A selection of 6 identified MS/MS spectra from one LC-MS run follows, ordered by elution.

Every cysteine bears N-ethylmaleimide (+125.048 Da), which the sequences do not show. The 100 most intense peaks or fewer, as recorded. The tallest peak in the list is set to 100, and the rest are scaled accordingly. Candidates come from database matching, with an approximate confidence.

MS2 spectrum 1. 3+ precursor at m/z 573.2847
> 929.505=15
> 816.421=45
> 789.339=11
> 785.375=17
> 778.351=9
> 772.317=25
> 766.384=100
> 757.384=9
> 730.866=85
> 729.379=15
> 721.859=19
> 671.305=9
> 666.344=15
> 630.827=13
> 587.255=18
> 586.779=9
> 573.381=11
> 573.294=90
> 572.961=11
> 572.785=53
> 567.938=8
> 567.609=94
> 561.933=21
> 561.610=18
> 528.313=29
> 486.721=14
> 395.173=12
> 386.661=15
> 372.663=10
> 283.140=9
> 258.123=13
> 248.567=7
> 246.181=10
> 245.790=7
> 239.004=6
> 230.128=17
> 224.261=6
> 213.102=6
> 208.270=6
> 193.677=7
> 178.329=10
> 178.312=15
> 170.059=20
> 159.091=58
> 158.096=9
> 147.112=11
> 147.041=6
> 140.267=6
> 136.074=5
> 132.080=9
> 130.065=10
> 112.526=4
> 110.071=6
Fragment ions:
110.071 immonium H
147.112 y1
159.091 immonium W
230.128 a2
246.181 y2
258.123 b2
283.140 int. NPA
395.173 b7++
528.313 y5
567.609 p-NH3+++
587.255 b11-NH3++
630.827 y12++
666.344 y13++
671.305 b13-NH3++
721.859 y14-H2O++
729.379 y7
730.866 y14++
757.384 y15-H2O++
766.384 y15++
789.339 b7
816.421 y8
929.505 y9
Best candidate: WAEAHGHLSSNPANVK (confidence 0.99)
Modifications: none
Chemical formula: C75H112N24O23
Error: -0.5 ppm
Organism: Rhodotorula toruloides

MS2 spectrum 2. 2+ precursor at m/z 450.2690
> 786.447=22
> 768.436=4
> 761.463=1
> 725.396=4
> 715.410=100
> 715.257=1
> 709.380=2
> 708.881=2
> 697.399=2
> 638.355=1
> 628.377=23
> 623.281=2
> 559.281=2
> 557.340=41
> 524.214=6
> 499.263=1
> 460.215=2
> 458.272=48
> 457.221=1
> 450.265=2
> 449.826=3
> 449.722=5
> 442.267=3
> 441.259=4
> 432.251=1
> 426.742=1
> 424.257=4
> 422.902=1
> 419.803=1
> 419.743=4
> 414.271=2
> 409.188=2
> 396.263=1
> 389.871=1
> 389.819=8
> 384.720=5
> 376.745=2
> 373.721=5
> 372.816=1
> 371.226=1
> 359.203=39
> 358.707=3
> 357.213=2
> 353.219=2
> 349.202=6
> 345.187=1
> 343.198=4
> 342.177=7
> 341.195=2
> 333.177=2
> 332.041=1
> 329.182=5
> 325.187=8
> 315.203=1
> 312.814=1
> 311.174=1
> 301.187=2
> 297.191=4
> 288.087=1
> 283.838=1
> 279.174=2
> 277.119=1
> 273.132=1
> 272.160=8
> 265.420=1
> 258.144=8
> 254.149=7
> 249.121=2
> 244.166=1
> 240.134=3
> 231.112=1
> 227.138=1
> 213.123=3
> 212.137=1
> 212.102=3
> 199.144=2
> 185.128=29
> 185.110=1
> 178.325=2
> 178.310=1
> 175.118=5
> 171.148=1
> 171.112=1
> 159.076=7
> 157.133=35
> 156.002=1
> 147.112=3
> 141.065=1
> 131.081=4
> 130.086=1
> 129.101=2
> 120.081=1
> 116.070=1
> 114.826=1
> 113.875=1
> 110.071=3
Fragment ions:
131.081 int. AS-CO
141.065 int. AS-H2O
157.133 a2
159.076 int. AS
171.112 int. AV
171.148 int. VV-CO
175.118 y1
185.128 b2
199.144 int. VV
240.134 int. SAV-H2O
244.166 a3
254.149 b3-H2O
258.144 int. SAV
272.160 b3
279.174 y5++
315.203 a4
325.187 b4-H2O
329.182 int. ASAV
341.195 y3-H2O
342.177 y3-NH3
343.198 b4
349.202 y7-H2O++
357.213 int. SAVV
359.203 y3
384.720 y8-H2O++
424.257 b5-H2O
441.259 p-H2O++
450.265 p++
458.272 y4
557.340 y5
628.377 y6
697.399 y7-H2O
715.410 y7
768.436 y8-H2O
786.447 y8
Best candidate: LASAVVPSR (confidence 0.99)
Modifications: none
Chemical formula: C39H70N12O12
Error: -0.2 ppm

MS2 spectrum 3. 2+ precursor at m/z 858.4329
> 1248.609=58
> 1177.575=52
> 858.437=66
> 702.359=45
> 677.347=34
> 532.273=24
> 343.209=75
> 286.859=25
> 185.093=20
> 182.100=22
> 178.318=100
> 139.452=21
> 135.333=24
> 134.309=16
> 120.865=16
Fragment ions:
185.093 b2
343.209 y3
702.359 y6
858.437 p++
Best candidate: PSSPVASTSSIPFDPAR (confidence 0.90)
Modifications: none
Chemical formula: C75H118N20O26
Error: -0.8 ppm
Organism: Rhodotorula toruloides

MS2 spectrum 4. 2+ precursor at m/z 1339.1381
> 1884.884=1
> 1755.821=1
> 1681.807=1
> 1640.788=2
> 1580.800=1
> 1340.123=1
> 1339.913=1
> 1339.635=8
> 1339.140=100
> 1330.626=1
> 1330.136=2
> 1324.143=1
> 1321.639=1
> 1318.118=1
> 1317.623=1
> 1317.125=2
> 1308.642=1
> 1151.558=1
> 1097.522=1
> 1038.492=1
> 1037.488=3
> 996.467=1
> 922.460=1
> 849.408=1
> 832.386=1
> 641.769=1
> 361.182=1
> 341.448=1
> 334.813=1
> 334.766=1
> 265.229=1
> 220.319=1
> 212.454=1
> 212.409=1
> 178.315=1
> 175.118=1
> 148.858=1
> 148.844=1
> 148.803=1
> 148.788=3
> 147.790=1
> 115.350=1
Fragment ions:
175.118 y1
361.182 y3
832.386 y7-NH3
849.408 y7
922.460 b8
996.467 y8
1037.488 b9
1038.492 b9 13C
1097.522 y9
1330.136 p-H2O++
1330.626 p-H2O++ 13C
1339.140 p++
1339.635 p++ 13C
1640.788 y14
1681.807 b15
1755.821 y15
Best candidate: SRTFTTVEDNQTTVTFPVYEGER (confidence 0.90)
Modifications: none
Chemical formula: C116H177N31O42
Error: -1.9 ppm

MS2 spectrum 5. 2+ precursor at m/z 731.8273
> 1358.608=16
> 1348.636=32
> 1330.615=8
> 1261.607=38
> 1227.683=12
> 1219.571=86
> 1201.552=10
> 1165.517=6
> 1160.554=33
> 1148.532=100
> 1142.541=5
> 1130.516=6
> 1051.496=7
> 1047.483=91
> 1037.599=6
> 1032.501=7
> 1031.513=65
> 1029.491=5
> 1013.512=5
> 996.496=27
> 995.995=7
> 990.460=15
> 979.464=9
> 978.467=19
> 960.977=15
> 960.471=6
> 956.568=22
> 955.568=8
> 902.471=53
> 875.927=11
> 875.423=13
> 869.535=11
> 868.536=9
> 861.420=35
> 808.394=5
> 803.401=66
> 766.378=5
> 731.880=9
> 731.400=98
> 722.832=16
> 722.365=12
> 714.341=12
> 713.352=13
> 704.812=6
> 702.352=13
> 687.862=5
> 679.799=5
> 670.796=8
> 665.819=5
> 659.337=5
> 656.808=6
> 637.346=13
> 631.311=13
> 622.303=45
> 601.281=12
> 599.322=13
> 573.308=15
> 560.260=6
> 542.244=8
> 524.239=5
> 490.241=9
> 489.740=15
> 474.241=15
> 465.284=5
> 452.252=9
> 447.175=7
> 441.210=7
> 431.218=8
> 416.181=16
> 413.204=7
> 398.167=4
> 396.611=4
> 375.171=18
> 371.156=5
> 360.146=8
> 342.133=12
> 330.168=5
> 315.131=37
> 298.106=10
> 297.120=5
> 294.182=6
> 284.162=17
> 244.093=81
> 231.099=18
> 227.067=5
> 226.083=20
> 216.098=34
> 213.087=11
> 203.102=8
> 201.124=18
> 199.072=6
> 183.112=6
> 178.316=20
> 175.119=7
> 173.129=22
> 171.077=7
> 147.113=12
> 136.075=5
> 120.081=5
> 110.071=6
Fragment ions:
120.081 immonium F
147.113 y1
216.098 a2
226.083 b2-H2O
227.067 b2-NH3
244.093 b2
294.182 y2
297.120 b3-H2O
298.106 b3-NH3
315.131 b3
398.167 b4-H2O
416.181 b4
431.218 y7++
452.252 y4
524.239 y9++
599.322 y5
601.281 y11-H2O++
714.341 y6
722.832 p-H2O++
861.420 y7
990.460 y8
1047.483 y9
1130.516 y10-H2O
1148.532 y10
1201.552 y11-H2O
1219.571 y11
1330.615 y12-H2O
Best candidate: NEATGEFDFSAFK (confidence 0.99)
Modifications: none
Chemical formula: C66H91N15O23
Error: -0.8 ppm
Probably mixed in: LSTEEVTEVVCK/2 at m/z 731.36, with b2 201.124, y2 375.171, y3 474.241, b5 560.260, y4 573.308, y5 702.352, y6 803.401, y7 902.471, y8 1031.513, y9 1160.554, y10 1261.607, y11 1348.636

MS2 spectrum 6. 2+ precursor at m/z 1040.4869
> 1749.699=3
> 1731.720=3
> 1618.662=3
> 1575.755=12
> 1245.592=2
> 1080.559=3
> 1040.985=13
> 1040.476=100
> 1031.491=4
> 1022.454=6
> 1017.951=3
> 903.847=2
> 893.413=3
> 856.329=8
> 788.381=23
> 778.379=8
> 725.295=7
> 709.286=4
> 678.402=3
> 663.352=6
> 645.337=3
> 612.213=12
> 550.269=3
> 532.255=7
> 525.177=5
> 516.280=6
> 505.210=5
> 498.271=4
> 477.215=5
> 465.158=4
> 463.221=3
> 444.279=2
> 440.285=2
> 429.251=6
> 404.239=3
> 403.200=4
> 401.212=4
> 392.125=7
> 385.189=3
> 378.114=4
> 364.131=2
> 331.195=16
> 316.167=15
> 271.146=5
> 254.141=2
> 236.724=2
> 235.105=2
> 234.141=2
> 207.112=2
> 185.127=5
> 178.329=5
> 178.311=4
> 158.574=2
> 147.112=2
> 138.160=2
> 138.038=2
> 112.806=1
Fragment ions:
147.112 y1
234.141 y2
331.195 y3
364.131 a2
392.125 b2
444.279 y4
477.215 a3
505.210 b3
788.381 y15++
1040.476 p++
1040.985 p++ 13C
1080.559 y10
1575.755 y15
1618.662 b14-H2O
Best candidate: CYIPSSSHSDLSFSLPSK (confidence 0.90)
Modifications: only the fixed ones
Chemical formula: C92H138N22O31S
Error: -1.3 ppm

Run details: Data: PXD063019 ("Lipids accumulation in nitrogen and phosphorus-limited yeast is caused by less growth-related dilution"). Organisms in this study: Yarrowia lipolytica and Rhodotorula toruloides. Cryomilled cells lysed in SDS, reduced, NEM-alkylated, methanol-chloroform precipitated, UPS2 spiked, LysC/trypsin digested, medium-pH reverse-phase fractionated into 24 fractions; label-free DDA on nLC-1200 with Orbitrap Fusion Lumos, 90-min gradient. The sample: strain: IFO0880; material: cells; method: label-free data-dependent acquisition, Orbitrap Fusion Lumos. For digestion, trypsin was used. MS2 fragmentation method: HCD.